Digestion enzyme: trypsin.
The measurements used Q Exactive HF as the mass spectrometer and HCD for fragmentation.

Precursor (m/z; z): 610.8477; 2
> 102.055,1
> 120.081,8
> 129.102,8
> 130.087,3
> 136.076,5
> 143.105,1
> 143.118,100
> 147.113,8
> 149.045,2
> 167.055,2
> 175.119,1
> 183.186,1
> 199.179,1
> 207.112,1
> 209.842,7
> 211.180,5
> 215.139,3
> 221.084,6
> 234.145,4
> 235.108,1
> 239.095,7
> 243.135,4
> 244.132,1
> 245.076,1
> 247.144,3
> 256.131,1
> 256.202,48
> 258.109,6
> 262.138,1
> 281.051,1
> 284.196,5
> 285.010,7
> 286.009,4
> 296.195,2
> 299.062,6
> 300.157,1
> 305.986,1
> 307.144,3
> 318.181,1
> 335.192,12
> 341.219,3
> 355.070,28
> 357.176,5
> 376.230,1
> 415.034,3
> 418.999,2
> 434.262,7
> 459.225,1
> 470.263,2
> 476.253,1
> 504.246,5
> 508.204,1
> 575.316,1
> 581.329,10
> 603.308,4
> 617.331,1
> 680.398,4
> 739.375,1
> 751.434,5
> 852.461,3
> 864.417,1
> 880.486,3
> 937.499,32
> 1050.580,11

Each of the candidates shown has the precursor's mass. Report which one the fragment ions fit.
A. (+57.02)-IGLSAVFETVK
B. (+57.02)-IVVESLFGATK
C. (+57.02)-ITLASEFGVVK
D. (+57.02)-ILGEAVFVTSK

Candidate D, (+57.02)-ILGEAVFVTSK.

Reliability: 0.90
Fragment annotation:
147.113  y(1)
234.145  y(2)
335.192  y(3)
434.262  y(4)
581.329  y(5)
680.398  y(6)
751.434  y(7)
937.499  y(9)
1050.580  y(10)
284.196  b(2)
341.219  b(3)
470.263  b(4)
129.102  y(1)-18
130.087  y(1)-17
143.118  a(1)
256.202  a(2)
247.144  VF internal
258.109  GEA internal
300.157  LGE internal
318.181  AVF internal
357.176  GEAV internal
102.055  immonium E
120.081  immonium F